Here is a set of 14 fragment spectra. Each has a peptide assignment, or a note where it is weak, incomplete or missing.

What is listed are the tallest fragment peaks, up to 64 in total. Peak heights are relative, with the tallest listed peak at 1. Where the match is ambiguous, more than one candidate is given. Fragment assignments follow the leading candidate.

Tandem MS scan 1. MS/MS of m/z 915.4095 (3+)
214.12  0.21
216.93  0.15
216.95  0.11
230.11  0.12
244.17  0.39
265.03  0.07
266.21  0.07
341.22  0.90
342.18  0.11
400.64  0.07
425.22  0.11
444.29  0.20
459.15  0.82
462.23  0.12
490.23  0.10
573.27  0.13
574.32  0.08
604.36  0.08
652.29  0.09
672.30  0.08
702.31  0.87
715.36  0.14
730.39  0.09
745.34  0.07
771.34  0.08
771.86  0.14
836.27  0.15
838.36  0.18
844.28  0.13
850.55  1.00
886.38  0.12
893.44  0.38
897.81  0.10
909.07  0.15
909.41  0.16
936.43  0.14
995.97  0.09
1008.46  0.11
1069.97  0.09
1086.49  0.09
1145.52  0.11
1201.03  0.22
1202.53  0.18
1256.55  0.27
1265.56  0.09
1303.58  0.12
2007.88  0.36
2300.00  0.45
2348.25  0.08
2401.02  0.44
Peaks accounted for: y4 at 444.29, y7 at 730.39, y8 at 893.44, y9 at 1008.46, y10 at 1145.52, y10 2+ at 573.27, y11 at 1202.53, y12 2+ at 652.29, y14 2+ at 771.34, y16 2+ at 886.38, y18 at 2007.88, y20 at 2300.00, y21 at 2401.02, y21 2+ at 1201.03, b2 at 214.12, b3 at 342.18, b9 at 1086.49, y22-NH3 2+ at 1256.55, b4-H2O at 425.22, prec-NH3 3+ at 909.07
Candidate: NVQTYEHVDDHTTGHDYGNDVVAR isolated at M+2 (near certain, 99%)
Theoretical neutral mass: 2741.2066 Da
Bond coverage: 14 of 23
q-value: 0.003
Residues whose order the peaks leave open: N1-V2, Y5-E6, H7-V8, H11-T12, G18-D20, V21-R24

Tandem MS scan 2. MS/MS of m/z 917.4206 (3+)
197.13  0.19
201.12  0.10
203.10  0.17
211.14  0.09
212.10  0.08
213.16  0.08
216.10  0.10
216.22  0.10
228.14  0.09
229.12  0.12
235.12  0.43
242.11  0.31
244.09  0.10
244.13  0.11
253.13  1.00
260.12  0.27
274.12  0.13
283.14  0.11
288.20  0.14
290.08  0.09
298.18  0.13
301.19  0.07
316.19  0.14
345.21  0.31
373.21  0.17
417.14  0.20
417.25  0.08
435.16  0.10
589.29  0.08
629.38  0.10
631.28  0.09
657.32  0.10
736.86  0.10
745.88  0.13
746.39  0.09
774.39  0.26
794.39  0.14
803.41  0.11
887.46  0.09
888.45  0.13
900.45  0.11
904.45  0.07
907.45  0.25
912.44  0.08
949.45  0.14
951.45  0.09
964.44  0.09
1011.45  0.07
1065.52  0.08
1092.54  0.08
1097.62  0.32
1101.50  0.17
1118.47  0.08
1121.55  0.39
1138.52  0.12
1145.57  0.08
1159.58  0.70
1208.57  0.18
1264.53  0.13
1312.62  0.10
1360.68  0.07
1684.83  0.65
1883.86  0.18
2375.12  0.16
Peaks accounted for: y3 at 417.25, y6 at 774.39, y7 at 887.46, y9 at 1097.62, y15 2+ at 794.39, y16 at 1684.83, y17 2+ at 907.45, y20 2+ at 1101.50, y22 2+ at 1208.57, b4 at 435.16, b4-H2O at 417.14, int. GSP at 242.11, int. SPI at 298.18
Candidate: DAM[+15.9949]TISWN[+0.9840]EPSSDGGSPILGYHIER isolated at M+1 (very likely, 90%)
Theoretical neutral mass: 2748.2337 Da
Bond coverage: 10 of 24
Residues whose order the peaks leave open: D1-M3, S6-N8, S11-S16, P17-I18, G20-H22, I23-R25

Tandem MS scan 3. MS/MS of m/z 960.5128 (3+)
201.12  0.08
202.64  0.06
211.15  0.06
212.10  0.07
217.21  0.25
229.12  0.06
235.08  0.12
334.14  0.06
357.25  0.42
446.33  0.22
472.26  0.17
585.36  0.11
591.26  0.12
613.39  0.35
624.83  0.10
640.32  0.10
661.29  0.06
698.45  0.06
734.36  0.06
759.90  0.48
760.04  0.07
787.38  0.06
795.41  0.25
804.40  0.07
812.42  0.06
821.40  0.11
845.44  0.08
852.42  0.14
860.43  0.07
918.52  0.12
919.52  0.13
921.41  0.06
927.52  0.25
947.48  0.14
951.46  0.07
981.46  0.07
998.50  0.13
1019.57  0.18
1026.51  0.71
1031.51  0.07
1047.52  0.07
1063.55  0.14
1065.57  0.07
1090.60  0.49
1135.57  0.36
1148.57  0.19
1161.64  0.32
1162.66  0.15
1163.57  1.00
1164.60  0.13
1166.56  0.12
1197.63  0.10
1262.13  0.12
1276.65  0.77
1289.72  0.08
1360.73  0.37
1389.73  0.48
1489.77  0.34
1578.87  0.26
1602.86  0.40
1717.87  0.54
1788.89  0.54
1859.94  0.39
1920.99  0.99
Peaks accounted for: y3 at 357.25, y5 at 585.36, y6 at 698.45, y8 at 918.52, y9 at 1019.57, y10 at 1090.60, y11 at 1161.64, y12 at 1289.72, y13 at 1360.73, y14 at 1489.77, y15 at 1602.86, b5 at 591.26, b10 at 1026.51, b11 at 1163.57, b12 at 1276.65, b13 at 1389.73, b14 2+ at 759.90, b15 2+ at 795.41, b16 at 1717.87, b17 at 1788.89, b18 at 1859.94, a11 at 1135.57, int. ID-CO at 201.12, int. PI at 211.15, int. ID at 229.12, y8 iso1 at 919.52
Candidate: SDTMRPGPALHLLEAQAATGYIIDPIK isolated at M+1 (near certain, 99%)
Theoretical neutral mass: 2877.5059 Da
Bond coverage: 14 of 26
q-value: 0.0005
Residues whose order the peaks leave open: S1-R5, P6-L10, G20-Y21, I23-D24, P25-K27

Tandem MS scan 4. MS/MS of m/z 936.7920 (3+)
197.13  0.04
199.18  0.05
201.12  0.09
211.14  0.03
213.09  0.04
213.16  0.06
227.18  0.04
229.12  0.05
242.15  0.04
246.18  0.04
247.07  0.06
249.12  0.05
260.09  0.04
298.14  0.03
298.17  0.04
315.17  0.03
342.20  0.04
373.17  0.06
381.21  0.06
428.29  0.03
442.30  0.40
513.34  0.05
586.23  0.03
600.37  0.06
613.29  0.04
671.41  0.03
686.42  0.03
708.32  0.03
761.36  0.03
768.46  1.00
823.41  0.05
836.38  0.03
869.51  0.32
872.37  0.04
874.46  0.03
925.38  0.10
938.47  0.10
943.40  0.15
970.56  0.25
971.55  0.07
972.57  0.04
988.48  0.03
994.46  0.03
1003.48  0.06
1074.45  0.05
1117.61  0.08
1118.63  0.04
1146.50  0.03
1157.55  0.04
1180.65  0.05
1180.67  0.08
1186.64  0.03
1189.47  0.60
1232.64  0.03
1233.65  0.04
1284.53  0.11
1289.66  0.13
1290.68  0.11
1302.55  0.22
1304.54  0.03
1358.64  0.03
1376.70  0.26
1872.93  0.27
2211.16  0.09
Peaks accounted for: y2 at 246.18, y4 at 442.30, y5 at 513.34, y6 at 600.37, y7 at 671.41, y8 at 768.46, y9 at 869.51, y10 at 970.56, y11 at 1117.61, y12 at 1232.64, y13 at 1289.66, y14 at 1376.70, b8 at 872.37, b9 at 943.40, b9-H2O at 925.38, int. PV at 197.13, int. IL-CO at 199.18, int. SL at 201.12, int. IL at 227.18, int. DI at 229.12, int. FT at 249.12, int. SGD at 260.09, int. PSL at 298.17, int. SLN at 315.17, int. DIL at 342.20, int. LSGD at 373.17
Candidate: EPSLNTDDAM[+15.9949]DILSGDFTTPASAPVVK isolated at M+1 (very likely, 90%)
Theoretical neutral mass: 2806.3219 Da
Bond coverage: 14 of 26
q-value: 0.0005
Residues whose order the peaks leave open: E1-D8, M10-L13, P24-V25, V26-K27

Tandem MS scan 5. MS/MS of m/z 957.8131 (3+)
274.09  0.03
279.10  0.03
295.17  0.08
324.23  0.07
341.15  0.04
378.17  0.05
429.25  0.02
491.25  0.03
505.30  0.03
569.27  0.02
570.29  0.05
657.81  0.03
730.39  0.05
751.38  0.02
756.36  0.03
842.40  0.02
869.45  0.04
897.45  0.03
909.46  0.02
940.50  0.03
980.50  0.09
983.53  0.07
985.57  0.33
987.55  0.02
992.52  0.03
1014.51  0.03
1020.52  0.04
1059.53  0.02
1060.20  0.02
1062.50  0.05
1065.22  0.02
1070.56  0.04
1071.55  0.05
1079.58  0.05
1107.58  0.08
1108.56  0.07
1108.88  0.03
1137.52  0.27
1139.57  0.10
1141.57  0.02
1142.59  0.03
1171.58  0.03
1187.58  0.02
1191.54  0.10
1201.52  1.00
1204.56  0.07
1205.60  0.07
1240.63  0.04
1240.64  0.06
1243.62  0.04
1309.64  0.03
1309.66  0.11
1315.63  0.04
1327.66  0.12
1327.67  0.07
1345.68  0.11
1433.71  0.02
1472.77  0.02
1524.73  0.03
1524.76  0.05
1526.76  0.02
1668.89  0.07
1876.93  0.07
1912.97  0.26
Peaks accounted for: y6 at 842.40, y9 at 1201.52, y10 2+ at 657.81, y12 at 1524.73, b8 at 983.53, b9 at 1070.56, b12 at 1345.68, b15 at 1668.89, b17 at 1912.97, b18 2+ at 1014.51, y9-CH4SO at 1137.52, b10-H2O at 1139.57, b10-H2O 2+ at 570.29, b11-H2O at 1240.63, b12-H2O at 1327.67, int. PLL at 324.23
Candidate: IVFHPEFLSSTSPLLPM[+15.9949]DYEEFVR isolated at M+2 (likely, 65%) / VIFHPEFLSSTSPLLPM[+15.9949]DYEEFVR isolated at M+2 (long shot, 20%) / IVFHPEFLSSTSPLLP[+15.9949]MDYEEFVR isolated at M+2 (long shot, 5%)

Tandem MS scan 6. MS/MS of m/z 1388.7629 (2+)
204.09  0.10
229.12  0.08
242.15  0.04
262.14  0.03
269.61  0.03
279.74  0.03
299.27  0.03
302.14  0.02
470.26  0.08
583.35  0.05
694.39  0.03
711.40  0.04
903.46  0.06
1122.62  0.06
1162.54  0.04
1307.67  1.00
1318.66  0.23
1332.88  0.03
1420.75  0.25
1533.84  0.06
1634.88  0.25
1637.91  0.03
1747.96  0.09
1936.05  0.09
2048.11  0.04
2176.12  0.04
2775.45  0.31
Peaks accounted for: y2 at 262.14, y7 at 903.46, y11 at 1307.67, y12 at 1420.75, y13 at 1533.84, y14 at 1634.88, y15 at 1747.96, y17 at 1936.05, b2 at 229.12, b4 at 470.26, b5 at 583.35, b6 at 711.40, b6-NH3 at 694.39, b10-H2O at 1122.62, int. IQ at 242.15
Candidate: VEIQLQQSTITLLPGHIWEVQVDK isolated at M+2 (near certain, 98%)
Theoretical neutral mass: 2773.5014 Da
Bond coverage: 12 of 23
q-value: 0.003
Residues whose order the peaks leave open: V1-E2, I3-Q4, S8-T9, P14-I17, W18-V22, D23-K24

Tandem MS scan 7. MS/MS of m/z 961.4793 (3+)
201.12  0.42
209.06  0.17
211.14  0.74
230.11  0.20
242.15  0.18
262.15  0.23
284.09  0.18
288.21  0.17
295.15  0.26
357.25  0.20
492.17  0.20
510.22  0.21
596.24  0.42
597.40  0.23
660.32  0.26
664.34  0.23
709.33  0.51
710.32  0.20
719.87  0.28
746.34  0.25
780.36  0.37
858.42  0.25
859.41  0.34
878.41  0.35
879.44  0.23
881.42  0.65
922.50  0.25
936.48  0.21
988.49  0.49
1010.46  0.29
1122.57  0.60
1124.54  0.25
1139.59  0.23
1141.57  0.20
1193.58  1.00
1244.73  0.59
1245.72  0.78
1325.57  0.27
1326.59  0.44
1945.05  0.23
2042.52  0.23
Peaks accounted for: y2 at 262.15, y5 at 596.24, y6 at 709.33, y7 at 780.36, y8 at 881.42, y10 at 1122.57, y11 at 1193.58, b2 at 230.11, b7 at 746.34, b9 at 988.49
Candidate: QTPSGFQLEQELSEIALQTALSC[+57.0215]SSR isolated at M+2 (very likely, 90%)
Theoretical neutral mass: 2879.3971 Da
Bond coverage: 10 of 25
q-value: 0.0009
Residues whose order the peaks leave open: Q1-T2, P3-Q7, L8-E9, Q10-I15, L17-Q18, S22-S24, S25-R26

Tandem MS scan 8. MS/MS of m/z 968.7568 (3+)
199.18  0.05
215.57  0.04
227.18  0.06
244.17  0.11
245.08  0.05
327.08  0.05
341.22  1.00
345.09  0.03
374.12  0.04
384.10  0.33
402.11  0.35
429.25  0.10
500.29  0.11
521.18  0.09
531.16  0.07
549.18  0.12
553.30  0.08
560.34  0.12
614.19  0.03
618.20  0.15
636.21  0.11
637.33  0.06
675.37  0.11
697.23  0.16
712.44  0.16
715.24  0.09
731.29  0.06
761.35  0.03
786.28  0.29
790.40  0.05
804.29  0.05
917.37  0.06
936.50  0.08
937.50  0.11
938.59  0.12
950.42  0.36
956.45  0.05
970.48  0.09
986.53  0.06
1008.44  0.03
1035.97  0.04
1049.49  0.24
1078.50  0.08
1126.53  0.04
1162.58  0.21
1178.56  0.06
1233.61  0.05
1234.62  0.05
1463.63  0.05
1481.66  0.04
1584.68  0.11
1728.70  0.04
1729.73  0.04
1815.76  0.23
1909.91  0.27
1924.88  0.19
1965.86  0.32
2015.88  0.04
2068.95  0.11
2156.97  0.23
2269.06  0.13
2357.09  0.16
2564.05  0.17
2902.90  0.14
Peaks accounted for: y2 at 244.17, y3 at 341.22, y5 at 553.30, y9 at 986.53, y13 at 1463.63, y17 at 1924.88, y19 at 2068.95, y20 2+ at 1078.50, y21 at 2269.06, y22 2+ at 1178.56, b3 at 345.09, b4 at 402.11, b5 at 549.18, b6 at 636.21, b24 at 2564.05, y21-NH3 2+ at 1126.53, b3-H2O at 327.08, b4-H2O at 384.10, b6-H2O at 618.20, b7-H2O at 731.29, a5 at 521.18
Candidate: C[+57.0215]N[-17.0265]SGFSLSGSPNLHC[+57.0215]SDDGTFKPDPPK (toss-up, 40%)

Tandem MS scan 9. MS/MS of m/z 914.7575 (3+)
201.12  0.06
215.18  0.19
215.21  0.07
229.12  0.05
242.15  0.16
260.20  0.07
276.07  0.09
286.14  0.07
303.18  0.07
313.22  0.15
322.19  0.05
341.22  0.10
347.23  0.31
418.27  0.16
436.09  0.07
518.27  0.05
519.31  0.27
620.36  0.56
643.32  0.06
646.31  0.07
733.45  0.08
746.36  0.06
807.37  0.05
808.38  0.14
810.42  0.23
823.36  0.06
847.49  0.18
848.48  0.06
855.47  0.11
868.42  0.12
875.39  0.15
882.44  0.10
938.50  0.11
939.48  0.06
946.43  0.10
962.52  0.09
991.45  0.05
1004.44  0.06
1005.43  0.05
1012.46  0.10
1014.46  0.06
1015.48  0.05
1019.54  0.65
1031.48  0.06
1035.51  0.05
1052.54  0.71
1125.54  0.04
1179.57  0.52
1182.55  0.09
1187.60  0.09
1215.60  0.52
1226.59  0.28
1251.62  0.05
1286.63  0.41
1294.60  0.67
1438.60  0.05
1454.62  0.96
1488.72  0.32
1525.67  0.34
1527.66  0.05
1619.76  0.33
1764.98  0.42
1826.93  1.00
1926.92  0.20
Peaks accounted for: y2 at 260.20, y3 at 347.23, y4 at 418.27, y5 at 519.31, y6 at 620.36, y7 at 733.45, y8 at 847.49, y9 at 962.52, y10 at 1019.54, y11 at 1179.57, y12 at 1294.60, y13 at 1454.62, y14 at 1525.67, b3 at 242.15, b4 at 341.22, b10 at 938.50, b11 at 1052.54, b12 at 1215.60, b13 at 1286.63, y4-NH3 2+ at 201.12, b11-NH3 at 1035.51, a4 at 313.22, a12 at 1187.60, int. C[+57.0215]D at 276.07, int. C[+57.0215]DC[+57.0215] at 436.09
Candidate: IAGVKPEDAGNYAC[+57.0215]DC[+57.0215]GDNITTASIK isolated at M+2 (near certain, 99%)
Theoretical neutral mass: 2739.2480 Da
Bond coverage: 17 of 25
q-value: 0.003
Residues whose order the peaks leave open: I1-G3, K5-G10, I25-K26

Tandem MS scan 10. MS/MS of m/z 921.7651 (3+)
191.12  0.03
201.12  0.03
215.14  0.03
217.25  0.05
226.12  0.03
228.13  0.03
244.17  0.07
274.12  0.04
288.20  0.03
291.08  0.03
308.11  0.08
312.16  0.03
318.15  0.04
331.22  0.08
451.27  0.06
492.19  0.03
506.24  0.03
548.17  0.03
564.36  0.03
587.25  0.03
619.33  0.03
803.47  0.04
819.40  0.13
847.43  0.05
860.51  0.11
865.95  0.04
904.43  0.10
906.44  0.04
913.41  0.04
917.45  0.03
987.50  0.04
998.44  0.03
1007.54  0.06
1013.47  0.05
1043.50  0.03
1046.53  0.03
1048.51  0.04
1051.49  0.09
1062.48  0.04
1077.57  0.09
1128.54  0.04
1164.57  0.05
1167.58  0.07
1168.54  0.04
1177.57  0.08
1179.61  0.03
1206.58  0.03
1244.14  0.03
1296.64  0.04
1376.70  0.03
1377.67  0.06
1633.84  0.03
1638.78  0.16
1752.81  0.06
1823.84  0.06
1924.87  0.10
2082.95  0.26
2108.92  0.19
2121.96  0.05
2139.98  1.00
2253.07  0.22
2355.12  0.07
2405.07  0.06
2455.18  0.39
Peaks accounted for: y2 at 331.22, y13 2+ at 819.40, y14 at 1752.81, y15 at 1823.84, y16 at 1924.87, y17 2+ at 1013.47, y18 at 2082.95, y19 at 2139.98, y20 at 2253.07, y21 2+ at 1177.57, y22 at 2455.18, b2 at 308.11, y7-H2O at 904.43, y19-H2O at 2121.96, y21-H2O 2+ at 1168.54, b4-H2O at 492.19, int. TL at 215.14, int. LGG at 228.13
Candidate: FC[+57.0215]TTLGGTTADTMC[+57.0215]PILEFEADRR isolated at M+1 (very likely, 90%)
Theoretical neutral mass: 2761.2510 Da
Bond coverage: 11 of 23
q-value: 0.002
Residues whose order the peaks leave open: F1-C2, T12-D22

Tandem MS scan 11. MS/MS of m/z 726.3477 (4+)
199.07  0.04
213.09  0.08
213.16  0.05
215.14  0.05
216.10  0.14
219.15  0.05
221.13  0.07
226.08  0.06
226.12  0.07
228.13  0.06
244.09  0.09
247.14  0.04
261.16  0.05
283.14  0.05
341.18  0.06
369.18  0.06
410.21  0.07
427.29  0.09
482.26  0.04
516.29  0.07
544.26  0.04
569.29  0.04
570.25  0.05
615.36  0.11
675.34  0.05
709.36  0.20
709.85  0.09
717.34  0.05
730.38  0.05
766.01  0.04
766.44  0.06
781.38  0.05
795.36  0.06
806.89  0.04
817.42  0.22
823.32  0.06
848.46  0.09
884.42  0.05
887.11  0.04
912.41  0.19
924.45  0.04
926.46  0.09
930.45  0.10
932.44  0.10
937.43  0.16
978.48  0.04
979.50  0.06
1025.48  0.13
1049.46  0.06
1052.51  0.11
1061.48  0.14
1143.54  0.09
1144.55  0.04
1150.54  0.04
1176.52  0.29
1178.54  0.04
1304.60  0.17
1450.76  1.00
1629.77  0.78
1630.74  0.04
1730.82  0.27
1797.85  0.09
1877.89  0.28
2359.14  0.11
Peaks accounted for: y4 at 516.29, y5 at 615.36, y6 at 730.38, y7 at 817.42, y8 at 932.44, y9 at 1061.48, y10 at 1176.52, y11 at 1304.60, y12 2+ at 709.36, y14 at 1629.77, y15 at 1730.82, y16 at 1877.89, y21 at 2359.14, y24 3+ at 887.11, b2 at 244.09, b9 at 912.41, b10 at 1025.48, y16-H2O 2+ at 930.45, b2-H2O at 226.08, a2 at 216.10, int. PD at 213.09, int. VL at 213.16, int. NI at 228.13, int. LF at 261.16, int. PGDV at 369.18, int. PGDVL at 482.26, int. PDIKD at 569.29
Candidate: NEN[+0.9840]GKPGDVLFTPDIKDEDSDVNNIR (very likely, 90%)
Theoretical neutral mass: 2901.3628 Da
Bond coverage: 15 of 25
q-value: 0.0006
Residues whose order the peaks leave open: N1-E2, N3-K5, P6-V9, P13-D14, N23-R26

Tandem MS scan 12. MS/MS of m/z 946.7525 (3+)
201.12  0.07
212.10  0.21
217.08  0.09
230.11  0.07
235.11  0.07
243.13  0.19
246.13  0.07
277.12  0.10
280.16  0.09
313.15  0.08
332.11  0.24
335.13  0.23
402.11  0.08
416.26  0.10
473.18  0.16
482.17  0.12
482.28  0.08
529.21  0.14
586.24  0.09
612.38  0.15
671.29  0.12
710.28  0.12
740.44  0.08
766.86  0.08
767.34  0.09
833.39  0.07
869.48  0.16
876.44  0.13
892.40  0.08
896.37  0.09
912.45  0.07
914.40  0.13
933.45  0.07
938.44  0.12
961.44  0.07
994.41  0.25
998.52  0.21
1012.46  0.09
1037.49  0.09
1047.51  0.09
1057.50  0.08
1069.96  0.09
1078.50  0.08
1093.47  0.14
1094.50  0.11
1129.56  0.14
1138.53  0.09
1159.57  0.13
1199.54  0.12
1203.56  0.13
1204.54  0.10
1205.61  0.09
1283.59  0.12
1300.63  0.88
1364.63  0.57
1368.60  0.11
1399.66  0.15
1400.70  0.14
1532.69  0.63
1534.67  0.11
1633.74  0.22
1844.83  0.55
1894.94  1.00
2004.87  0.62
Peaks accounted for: y12 at 1532.69, y12 2+ at 766.86, y13 at 1633.74, y15 at 1844.83, y16 at 2004.87, b2 at 217.08, b3 at 332.11, b8 at 994.41, y7-H2O at 912.45, y15-NH3 2+ at 914.40, int. C[+57.0215]PNT at 473.18
Candidate: SEDFELIC[+57.0215]PNTPDTTM[+57.0215]KYTDFEK (long shot, 15%) / SEDFELIC[+57.0215]PNTPDTTMK[+57.0215]YTDFEK (long shot, 10%)

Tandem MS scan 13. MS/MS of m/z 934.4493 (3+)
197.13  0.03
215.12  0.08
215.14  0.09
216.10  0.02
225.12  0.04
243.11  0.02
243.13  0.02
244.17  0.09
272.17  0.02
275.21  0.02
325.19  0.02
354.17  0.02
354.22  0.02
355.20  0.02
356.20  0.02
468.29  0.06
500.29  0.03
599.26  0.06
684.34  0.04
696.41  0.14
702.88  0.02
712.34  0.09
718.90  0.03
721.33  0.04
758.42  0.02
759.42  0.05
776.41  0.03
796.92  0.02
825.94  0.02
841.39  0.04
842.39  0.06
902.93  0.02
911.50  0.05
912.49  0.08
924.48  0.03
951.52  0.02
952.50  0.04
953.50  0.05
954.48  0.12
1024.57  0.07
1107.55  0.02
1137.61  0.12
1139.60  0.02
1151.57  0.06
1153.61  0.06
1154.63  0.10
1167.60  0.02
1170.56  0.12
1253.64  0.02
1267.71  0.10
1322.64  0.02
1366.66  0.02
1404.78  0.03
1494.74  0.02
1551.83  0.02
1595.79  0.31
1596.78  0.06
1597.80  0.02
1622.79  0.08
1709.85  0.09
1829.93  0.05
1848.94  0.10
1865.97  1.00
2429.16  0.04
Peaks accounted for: y2 at 275.21, y8 at 951.52, y11 at 1253.64, y15 at 1595.79, y16 at 1709.85, y22 at 2429.16, b2 at 243.13, b2-H2O at 225.12, b3-H2O at 354.17, a2 at 215.14
Candidate: EIESYNNQLNPGSTSSQEEYAAIKK isolated at M+1 (very likely, 90%)
Theoretical neutral mass: 2799.3199 Da
Bond coverage: 7 of 24
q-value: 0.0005
Residues whose order the peaks leave open: E1-I2, S4-L9, P11-T14, S15-Q17, E18-I23

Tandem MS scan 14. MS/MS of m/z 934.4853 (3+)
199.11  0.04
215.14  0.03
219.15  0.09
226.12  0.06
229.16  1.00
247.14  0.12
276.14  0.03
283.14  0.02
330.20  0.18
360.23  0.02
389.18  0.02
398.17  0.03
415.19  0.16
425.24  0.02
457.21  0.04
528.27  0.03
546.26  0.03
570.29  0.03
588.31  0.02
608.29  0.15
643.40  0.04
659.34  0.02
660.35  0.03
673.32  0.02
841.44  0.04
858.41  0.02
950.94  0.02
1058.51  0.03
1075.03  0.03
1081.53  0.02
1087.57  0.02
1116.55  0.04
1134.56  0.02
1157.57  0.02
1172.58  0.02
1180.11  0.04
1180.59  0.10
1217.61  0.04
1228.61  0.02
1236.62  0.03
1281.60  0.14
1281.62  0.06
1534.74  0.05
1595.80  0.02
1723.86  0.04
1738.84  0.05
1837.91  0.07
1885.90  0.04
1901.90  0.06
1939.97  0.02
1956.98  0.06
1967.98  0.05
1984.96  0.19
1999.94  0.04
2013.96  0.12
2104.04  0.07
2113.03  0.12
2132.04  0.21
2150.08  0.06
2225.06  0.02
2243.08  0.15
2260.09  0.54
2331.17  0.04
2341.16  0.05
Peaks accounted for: no assignments
Candidate: unassigned

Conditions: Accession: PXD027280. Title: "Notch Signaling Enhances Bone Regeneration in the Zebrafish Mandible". The sample comes from Danio rerio. Digestion of the proteins employed trypsin. What were the spectra measured on? Q Exactive HF. Note that fragments of known charge are reported as if singly charged.